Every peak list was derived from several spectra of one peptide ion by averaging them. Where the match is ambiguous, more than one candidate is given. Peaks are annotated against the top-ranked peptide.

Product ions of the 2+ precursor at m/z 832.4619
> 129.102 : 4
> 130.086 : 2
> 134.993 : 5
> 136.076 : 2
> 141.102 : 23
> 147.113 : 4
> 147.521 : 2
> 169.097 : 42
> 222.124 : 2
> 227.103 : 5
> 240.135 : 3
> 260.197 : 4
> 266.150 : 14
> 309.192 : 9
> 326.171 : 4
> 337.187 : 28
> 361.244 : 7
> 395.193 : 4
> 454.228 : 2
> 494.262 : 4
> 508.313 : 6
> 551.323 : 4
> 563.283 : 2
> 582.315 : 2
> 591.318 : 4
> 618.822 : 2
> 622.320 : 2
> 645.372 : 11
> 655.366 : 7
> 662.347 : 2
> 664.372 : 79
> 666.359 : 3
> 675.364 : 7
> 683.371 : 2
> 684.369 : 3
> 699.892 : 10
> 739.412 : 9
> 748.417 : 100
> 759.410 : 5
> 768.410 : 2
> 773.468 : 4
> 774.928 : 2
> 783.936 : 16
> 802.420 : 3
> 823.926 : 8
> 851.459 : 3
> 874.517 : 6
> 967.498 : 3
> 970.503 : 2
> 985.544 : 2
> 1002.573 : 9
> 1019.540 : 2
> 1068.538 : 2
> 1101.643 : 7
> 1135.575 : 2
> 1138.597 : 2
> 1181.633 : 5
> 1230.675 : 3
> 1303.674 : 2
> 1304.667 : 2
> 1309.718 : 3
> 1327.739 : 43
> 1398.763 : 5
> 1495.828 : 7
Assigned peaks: 129.102 is y1-18 | 130.086 is y1-17 | 141.102 is a2 | 147.113 is y1 | 169.097 is b2 | 227.103 is int PE | 240.135 is int APA | 260.197 is y2 | 266.150 is b3 | 309.192 is a4 | 326.171 is int PEV | 337.187 is b4 | 361.244 is y3 | 395.193 is int PAPE | 454.228 is int PEVQ | 494.262 is int PAPEV | 508.313 is y4 | 551.323 is y9^2 | 563.283 is b6 | 622.320 is int PAPEVQ | 645.372 is y5 | 655.366 is y11-18^2 | 662.347 is b7 | 664.372 is y11^2 | 683.371 is int PEVQTK | 699.892 is y12^2 | 739.412 is y13-18^2 | 748.417 is y13^2 | 759.410 is b14^2 | 773.468 is y6 | 774.928 is y14-18^2 | 783.936 is y14^2 | 874.517 is y7 | 985.544 is y8-17 | 1002.573 is y8 | 1101.643 is y9 | 1138.597 is b11-18 | 1230.675 is y10 | 1303.674 is b12 | 1304.667 is b12+i | 1309.718 is y11-18 | 1327.739 is y11 | 1398.763 is y12 | 1495.828 is y13
Interpretation: PAPAPEVQTKHFTLK - 99%
Intensity explained: 89%; Bond coverage: 14 of 14; Order taken from the database: none

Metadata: The analysed material came from Escherichia coli. Fragmentation method: HCD.